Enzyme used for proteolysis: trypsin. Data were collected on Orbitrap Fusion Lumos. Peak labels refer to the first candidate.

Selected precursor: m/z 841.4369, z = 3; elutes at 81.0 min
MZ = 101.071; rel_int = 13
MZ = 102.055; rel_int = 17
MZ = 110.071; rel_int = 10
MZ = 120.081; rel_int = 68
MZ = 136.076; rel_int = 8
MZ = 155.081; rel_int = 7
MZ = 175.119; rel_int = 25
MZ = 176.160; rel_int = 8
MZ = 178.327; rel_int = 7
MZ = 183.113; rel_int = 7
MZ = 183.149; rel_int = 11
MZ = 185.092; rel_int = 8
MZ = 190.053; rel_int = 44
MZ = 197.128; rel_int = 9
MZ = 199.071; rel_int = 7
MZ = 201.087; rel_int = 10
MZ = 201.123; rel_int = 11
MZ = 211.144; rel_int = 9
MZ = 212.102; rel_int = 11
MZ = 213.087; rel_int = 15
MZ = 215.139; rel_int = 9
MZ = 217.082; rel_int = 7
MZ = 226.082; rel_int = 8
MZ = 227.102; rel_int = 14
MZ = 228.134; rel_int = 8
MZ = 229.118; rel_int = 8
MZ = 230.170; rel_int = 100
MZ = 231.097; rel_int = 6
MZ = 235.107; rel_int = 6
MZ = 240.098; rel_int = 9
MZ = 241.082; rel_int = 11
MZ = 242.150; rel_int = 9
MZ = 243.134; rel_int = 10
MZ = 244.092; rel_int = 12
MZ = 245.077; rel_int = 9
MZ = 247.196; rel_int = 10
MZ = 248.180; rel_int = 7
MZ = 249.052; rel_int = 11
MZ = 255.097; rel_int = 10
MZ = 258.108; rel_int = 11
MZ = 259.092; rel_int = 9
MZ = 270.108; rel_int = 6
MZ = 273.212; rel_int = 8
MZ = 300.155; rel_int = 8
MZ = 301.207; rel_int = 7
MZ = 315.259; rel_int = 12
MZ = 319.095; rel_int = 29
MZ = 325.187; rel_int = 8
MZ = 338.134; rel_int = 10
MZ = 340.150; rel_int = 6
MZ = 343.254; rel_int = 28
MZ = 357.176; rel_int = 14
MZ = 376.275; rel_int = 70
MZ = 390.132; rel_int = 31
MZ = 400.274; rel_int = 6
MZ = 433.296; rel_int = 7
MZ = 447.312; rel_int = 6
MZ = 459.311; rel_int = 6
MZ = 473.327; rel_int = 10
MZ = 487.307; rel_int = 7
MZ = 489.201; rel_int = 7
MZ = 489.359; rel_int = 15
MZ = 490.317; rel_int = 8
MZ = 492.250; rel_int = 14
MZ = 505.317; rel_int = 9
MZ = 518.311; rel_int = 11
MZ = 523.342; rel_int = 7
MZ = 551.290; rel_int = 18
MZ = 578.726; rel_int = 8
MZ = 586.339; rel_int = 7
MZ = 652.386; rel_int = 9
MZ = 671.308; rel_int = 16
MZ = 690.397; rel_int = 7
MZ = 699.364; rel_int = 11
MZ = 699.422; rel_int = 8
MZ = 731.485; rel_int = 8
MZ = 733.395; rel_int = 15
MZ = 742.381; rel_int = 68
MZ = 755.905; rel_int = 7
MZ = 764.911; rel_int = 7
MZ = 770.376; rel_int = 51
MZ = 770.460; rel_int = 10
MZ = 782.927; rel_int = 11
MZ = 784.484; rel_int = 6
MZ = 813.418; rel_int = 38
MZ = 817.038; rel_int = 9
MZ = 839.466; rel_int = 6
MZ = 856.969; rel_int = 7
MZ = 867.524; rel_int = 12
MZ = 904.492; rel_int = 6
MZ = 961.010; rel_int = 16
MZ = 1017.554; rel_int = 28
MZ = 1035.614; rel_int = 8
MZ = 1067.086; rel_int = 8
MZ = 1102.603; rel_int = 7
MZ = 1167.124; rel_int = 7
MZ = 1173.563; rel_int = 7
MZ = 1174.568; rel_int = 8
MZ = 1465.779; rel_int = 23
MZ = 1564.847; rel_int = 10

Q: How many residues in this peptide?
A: 19 residues.

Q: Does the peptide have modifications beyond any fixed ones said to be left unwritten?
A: Yes. To report: acetylation on the N-terminus, oxidation on M1 and a TMT 6/10/11-plex tag on K15.

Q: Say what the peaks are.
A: {"y1+": 175.119, "y6+": 1035.614, "y6++": 518.311, "y10+": 1465.779, "y10++": 733.395, "y11+": 1564.847, "y11++": 782.927, "y12++": 839.466, "y14++": 961.010, "y15++": 1017.554, "y16++": 1067.086, "y17++": 1102.603, "y18++": 1167.124, "b1+": 190.053, "b2+": 319.095, "b3+": 390.132, "b4+": 489.201, "b2-CH4SO+": 255.097, "int EAV": 300.155, "int LNE": 357.176, "imm E": 102.055, "imm F": 120.081, "cleaved tag": 230.170}

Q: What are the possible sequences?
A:
- [+42.0106]-M[+15.9949]EAVLNELVSVEDLK[+229.1629]NFER (99%)

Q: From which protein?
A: Mitochondrial fission 1 protein (Fis1, Q9CQ92), residues 1 to 19.

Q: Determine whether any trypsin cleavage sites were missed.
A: Number missed: 1, directly after K15.

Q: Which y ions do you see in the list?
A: y1, y6, y10, y11, y12, y14, y15, y16, y17 and y18.